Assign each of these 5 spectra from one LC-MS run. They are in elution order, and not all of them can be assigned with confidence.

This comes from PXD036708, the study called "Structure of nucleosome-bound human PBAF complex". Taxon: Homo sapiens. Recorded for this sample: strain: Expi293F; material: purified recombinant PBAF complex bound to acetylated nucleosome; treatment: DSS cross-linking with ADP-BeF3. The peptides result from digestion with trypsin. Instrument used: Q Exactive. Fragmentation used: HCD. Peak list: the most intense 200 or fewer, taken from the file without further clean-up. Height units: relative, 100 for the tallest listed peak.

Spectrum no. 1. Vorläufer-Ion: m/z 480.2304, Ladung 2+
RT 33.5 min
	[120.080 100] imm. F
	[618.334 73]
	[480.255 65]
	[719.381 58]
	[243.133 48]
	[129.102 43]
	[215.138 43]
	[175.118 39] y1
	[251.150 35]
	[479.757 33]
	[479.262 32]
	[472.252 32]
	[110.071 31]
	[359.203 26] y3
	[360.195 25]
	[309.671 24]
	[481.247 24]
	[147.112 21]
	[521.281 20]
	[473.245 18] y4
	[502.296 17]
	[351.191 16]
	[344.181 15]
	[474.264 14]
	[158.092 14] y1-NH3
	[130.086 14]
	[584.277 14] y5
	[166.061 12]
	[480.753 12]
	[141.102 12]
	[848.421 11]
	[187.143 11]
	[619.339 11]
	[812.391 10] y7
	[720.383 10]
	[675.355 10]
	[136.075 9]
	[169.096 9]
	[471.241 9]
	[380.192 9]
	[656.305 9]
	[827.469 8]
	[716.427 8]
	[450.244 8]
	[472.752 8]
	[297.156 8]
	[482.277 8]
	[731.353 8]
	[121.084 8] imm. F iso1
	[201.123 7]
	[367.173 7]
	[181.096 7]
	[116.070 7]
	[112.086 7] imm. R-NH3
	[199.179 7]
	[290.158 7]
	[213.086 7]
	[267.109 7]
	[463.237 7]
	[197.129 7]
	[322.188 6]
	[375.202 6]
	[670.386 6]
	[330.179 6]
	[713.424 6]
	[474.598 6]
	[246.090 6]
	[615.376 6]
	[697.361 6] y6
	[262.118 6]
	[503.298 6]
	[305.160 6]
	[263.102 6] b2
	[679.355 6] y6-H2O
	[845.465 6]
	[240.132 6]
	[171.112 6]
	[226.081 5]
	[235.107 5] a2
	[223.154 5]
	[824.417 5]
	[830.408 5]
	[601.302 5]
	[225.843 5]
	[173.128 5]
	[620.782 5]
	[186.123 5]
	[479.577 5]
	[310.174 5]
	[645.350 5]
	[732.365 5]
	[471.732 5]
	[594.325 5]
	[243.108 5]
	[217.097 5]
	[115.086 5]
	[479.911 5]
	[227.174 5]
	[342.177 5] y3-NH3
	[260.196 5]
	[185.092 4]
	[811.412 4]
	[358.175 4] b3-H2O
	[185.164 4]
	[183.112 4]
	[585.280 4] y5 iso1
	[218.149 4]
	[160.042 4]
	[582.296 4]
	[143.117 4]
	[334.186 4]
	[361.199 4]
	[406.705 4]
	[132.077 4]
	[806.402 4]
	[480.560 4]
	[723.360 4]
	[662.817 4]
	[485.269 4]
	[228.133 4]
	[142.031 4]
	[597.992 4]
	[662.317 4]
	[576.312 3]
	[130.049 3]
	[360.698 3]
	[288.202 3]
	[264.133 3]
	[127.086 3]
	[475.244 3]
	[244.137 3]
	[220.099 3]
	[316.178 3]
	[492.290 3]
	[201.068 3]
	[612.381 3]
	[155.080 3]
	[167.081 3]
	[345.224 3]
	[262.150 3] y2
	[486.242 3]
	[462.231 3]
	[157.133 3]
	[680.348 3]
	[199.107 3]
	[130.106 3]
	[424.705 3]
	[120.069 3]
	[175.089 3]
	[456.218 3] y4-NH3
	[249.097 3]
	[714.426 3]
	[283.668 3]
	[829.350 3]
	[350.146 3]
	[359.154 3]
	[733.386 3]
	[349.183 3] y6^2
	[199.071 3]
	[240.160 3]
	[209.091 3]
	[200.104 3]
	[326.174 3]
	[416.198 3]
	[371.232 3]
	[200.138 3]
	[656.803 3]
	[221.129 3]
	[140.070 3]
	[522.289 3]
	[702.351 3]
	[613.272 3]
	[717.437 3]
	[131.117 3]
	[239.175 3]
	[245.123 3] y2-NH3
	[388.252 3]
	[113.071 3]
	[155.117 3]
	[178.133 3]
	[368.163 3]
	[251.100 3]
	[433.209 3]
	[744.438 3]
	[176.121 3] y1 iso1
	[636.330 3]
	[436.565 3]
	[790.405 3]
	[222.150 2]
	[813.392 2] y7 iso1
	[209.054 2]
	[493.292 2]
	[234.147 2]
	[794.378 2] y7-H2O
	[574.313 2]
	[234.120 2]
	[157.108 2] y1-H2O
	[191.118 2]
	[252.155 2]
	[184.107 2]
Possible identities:
#1 FDLQ(-17.03)NPSR (confidence 70%)
#2 anything else (confidence 30%)

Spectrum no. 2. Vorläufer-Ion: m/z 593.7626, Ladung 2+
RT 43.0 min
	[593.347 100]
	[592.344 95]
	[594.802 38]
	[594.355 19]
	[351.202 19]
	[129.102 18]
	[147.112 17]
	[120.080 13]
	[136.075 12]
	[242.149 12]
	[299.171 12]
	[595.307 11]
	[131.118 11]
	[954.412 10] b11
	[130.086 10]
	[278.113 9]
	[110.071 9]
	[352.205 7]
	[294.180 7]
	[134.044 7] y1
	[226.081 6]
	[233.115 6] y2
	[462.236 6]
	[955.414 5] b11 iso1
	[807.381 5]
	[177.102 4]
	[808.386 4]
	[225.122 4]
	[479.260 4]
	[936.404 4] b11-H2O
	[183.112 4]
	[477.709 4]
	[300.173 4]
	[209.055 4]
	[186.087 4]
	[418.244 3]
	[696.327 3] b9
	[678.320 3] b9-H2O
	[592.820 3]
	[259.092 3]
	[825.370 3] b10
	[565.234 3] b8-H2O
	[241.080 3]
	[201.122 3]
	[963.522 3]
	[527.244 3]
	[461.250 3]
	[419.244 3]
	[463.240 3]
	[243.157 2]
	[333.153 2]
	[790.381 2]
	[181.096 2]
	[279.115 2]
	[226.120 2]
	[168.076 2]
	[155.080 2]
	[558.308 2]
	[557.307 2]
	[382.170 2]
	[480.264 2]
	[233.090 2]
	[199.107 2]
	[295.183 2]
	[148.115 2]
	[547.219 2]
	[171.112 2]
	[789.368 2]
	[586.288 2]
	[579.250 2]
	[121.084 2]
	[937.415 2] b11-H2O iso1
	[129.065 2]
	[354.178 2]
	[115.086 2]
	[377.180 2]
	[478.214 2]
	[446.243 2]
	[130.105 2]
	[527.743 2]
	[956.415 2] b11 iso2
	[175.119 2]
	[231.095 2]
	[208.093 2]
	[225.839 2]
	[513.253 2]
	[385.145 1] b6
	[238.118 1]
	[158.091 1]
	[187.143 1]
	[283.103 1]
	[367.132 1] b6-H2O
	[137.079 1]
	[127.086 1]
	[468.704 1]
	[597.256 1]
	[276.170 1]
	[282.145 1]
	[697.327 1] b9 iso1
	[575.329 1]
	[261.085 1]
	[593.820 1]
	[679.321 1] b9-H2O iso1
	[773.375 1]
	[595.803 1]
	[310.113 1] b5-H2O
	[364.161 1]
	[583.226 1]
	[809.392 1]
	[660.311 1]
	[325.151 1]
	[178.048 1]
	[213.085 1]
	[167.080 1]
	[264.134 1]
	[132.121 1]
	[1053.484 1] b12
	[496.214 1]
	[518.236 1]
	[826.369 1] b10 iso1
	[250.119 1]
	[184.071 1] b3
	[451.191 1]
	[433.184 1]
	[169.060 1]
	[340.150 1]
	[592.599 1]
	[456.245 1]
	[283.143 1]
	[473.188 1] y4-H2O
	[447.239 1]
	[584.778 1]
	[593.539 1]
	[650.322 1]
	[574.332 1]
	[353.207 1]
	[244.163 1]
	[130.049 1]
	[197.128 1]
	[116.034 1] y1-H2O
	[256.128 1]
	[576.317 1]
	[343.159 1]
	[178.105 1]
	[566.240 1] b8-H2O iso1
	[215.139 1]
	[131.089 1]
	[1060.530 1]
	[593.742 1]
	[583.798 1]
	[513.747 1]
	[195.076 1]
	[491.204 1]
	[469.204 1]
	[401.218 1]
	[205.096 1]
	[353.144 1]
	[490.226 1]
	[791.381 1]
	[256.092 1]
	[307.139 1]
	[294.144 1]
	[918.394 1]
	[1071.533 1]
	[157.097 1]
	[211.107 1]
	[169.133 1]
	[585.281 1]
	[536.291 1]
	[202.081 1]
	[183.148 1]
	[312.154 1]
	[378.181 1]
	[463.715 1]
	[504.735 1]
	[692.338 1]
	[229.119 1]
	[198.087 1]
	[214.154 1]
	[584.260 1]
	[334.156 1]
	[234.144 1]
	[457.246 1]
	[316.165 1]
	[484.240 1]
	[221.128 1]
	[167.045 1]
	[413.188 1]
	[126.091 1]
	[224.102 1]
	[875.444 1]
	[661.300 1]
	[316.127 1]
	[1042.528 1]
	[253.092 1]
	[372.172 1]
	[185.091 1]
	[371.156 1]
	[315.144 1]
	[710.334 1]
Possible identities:
#1 GGS(-18.01)GSGPTIEEVD (confidence 20%)
#2 GGSGS(-18.01)GPTIEEVD (confidence 15%)
#3 anything else (confidence 65%)

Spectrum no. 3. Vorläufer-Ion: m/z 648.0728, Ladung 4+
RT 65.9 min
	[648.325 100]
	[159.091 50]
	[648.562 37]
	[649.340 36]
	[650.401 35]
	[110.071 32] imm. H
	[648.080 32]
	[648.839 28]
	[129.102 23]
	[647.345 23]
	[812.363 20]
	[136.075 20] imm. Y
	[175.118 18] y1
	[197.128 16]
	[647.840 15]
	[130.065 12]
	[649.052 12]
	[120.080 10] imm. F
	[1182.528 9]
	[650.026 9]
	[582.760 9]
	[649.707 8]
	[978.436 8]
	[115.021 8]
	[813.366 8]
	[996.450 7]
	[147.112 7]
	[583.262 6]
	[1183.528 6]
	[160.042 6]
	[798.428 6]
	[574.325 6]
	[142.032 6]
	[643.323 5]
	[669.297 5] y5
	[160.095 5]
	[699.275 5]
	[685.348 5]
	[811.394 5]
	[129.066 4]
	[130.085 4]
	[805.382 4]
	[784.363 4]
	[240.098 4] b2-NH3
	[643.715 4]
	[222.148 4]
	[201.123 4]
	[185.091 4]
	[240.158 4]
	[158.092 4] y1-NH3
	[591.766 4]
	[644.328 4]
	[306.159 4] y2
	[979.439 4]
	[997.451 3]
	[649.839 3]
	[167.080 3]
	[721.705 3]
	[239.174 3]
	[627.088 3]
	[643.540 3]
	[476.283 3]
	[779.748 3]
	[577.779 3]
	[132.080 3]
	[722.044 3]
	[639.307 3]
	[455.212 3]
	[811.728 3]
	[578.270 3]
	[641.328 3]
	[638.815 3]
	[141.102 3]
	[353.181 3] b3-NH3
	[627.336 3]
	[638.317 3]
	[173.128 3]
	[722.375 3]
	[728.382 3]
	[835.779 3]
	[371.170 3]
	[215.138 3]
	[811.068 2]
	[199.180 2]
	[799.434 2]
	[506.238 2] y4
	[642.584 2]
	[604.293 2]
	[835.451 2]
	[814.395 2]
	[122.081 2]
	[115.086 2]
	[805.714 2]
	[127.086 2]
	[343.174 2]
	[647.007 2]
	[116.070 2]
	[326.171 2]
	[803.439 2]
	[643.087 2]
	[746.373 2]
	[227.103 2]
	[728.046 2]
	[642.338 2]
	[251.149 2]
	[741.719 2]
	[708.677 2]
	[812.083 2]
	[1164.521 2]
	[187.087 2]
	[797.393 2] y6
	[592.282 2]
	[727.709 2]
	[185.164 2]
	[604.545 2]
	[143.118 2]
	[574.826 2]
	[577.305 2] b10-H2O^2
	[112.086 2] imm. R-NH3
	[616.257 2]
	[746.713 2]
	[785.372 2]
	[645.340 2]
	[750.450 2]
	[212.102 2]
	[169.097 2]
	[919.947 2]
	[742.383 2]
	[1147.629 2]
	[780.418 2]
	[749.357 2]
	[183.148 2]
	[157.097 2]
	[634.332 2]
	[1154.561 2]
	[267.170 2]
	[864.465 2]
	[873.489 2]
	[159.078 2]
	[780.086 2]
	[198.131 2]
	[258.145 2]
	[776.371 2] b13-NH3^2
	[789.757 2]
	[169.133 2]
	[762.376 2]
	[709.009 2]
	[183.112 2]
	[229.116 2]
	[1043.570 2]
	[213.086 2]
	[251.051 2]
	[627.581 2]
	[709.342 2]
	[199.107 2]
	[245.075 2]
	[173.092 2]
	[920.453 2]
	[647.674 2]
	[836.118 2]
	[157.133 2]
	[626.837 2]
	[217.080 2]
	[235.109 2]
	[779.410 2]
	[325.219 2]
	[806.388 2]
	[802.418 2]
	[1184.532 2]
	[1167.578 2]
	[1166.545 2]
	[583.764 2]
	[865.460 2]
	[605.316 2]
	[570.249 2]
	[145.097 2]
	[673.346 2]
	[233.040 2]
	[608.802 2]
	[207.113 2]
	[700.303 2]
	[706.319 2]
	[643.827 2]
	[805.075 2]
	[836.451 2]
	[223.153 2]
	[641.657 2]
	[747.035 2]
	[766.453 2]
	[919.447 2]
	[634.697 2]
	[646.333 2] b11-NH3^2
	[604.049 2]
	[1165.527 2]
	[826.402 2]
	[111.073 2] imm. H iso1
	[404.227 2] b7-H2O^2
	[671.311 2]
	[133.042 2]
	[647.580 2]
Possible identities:
#1 QQLLADRQAFHMEQ(-17.03)LKYAEMR (confidence 10%)
#2 QQLLADRQ(-17.03)AFHMEQLKYAEMR (confidence 10%)
#3 QQ(-17.03)LLADRQAFHMEQLKYAEMR (confidence 10%)
#4 anything else (confidence 70%)

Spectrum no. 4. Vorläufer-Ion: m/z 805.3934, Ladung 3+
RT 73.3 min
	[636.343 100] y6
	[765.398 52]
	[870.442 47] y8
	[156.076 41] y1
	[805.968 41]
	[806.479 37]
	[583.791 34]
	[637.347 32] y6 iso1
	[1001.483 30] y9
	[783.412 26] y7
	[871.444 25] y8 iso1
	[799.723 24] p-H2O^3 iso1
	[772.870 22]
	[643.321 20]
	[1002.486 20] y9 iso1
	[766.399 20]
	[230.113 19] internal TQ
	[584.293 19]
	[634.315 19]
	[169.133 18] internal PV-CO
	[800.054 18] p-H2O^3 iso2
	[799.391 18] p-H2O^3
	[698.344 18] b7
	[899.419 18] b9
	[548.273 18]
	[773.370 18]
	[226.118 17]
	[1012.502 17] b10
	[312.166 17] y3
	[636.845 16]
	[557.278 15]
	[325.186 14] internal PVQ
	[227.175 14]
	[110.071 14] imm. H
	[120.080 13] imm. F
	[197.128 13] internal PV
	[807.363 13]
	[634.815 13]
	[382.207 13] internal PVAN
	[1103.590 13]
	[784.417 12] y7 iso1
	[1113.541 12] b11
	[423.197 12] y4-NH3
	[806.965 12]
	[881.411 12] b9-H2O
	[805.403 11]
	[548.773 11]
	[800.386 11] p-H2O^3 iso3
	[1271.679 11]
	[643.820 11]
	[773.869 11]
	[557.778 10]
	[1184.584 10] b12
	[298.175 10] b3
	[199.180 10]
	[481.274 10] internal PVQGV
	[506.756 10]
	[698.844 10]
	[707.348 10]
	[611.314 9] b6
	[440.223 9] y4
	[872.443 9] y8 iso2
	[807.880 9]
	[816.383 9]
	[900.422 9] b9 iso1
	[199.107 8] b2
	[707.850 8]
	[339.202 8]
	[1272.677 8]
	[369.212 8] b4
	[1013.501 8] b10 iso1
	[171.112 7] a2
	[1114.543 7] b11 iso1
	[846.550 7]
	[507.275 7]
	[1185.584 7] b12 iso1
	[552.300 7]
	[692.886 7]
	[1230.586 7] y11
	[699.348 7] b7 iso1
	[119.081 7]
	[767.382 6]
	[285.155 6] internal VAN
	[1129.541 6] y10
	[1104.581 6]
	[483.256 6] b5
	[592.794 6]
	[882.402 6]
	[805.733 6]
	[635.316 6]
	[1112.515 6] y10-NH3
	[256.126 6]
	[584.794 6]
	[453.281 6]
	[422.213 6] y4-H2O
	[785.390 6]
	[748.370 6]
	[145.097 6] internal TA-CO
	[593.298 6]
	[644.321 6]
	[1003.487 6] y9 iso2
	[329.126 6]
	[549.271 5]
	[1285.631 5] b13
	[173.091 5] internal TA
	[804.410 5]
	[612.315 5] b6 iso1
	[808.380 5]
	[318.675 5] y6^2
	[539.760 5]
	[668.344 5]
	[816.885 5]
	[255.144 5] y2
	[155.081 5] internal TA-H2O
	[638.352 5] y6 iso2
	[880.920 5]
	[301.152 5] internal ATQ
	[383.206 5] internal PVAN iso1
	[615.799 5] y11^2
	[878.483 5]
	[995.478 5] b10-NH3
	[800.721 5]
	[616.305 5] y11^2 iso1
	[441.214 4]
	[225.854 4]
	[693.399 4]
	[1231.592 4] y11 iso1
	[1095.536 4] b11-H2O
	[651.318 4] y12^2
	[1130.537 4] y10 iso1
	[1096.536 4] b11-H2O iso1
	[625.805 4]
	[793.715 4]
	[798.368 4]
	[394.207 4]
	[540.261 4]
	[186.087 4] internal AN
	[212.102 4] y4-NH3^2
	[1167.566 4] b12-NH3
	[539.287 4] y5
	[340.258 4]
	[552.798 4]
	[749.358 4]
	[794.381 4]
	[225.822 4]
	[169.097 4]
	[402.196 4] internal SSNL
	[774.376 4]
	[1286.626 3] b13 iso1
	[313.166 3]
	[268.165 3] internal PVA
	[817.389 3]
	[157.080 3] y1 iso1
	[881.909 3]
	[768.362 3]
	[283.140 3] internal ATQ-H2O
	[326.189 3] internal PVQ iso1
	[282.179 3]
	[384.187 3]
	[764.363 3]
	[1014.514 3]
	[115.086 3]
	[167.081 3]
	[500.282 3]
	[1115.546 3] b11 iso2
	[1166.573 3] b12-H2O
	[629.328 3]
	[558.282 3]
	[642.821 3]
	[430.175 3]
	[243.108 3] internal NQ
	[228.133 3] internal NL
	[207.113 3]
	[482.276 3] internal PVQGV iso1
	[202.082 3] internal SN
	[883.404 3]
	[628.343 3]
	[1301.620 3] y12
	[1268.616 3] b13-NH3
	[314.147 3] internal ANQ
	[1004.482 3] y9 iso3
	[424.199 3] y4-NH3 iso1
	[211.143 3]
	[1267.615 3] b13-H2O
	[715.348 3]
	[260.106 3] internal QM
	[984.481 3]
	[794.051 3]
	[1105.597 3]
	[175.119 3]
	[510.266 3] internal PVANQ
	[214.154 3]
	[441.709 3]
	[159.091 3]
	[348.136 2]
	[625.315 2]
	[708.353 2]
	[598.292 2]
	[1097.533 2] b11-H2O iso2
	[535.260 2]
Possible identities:
#1 TPVANQSSNLTATQMSFPVQGVH (confidence 98%)
Mods: none; Monoisotopic mass: 2413.1696 Da; Mass error: -4.7 ppm; Intensity explained: 52%; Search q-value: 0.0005; Source protein: AT-rich interactive domain-containing protein 2 (ARID2, Q68CP9); Termini: one end was not made by the enzyme

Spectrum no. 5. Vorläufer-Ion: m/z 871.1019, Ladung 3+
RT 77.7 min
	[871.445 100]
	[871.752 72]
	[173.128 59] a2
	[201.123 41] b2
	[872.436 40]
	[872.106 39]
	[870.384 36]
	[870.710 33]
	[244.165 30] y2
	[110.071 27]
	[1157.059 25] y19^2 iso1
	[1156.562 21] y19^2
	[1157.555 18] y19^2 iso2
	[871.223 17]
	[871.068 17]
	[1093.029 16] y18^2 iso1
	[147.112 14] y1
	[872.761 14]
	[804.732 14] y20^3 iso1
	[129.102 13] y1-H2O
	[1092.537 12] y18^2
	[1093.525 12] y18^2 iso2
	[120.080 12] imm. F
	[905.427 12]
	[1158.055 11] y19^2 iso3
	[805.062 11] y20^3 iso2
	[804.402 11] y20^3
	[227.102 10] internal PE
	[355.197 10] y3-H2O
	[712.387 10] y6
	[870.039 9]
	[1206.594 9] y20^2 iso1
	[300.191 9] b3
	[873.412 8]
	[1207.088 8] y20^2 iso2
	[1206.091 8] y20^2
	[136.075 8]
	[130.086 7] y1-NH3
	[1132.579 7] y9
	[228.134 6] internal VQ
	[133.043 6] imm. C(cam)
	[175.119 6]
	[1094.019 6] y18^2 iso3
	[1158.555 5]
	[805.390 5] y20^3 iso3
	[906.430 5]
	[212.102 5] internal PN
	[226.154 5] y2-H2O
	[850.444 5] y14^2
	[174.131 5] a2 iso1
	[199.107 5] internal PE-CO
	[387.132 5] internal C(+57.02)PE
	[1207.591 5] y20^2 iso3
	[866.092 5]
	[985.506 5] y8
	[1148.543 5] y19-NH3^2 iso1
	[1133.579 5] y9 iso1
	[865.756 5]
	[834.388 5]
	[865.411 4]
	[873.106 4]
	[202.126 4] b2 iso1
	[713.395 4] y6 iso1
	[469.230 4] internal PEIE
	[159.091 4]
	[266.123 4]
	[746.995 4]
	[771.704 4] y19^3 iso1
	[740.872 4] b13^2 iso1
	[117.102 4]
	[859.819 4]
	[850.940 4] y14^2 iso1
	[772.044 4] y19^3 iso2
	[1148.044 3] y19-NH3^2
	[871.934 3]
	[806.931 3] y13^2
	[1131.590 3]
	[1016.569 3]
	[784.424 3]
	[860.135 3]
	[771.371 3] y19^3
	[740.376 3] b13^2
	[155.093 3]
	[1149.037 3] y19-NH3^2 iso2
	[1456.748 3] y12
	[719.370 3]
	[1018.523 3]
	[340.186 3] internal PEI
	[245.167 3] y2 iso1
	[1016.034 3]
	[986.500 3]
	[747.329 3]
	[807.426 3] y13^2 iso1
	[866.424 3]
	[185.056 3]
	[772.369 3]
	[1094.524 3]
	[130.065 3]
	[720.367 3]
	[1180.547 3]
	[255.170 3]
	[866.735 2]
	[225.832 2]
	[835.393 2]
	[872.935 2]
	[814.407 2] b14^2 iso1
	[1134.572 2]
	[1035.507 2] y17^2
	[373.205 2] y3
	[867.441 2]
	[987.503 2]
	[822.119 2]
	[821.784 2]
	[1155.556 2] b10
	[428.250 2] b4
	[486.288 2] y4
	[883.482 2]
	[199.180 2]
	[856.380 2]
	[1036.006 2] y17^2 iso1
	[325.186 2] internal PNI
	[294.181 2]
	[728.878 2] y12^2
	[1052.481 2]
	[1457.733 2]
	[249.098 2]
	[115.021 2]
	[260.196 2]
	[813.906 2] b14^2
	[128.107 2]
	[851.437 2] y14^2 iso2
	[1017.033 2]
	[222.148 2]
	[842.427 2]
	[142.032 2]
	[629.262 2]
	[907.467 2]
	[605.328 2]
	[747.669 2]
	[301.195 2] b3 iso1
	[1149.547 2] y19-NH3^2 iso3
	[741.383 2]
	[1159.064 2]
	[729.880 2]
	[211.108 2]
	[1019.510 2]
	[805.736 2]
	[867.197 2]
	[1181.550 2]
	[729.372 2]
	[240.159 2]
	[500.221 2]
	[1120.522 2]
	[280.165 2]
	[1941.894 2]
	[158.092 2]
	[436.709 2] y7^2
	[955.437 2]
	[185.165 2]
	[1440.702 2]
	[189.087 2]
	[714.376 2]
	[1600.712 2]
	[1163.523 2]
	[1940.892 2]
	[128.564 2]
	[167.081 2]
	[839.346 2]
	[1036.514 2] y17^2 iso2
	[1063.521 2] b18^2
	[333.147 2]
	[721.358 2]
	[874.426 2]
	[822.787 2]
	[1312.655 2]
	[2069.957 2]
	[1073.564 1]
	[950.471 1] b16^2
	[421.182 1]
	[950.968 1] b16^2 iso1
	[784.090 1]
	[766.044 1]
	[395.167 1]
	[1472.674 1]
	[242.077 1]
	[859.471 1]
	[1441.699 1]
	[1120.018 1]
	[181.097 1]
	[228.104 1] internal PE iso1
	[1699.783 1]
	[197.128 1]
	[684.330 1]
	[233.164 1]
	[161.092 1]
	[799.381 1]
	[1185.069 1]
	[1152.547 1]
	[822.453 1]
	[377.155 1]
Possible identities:
#1 SLVQNN(-17.03)C(+57.02)LSRPNIFLC(+57.02)PEIEPK (confidence 65%)
#2 SLVQN(-17.03)NC(+57.02)LSRPNIFLC(+57.02)PEIEPK (confidence 5%)
#3 anything else (confidence 30%)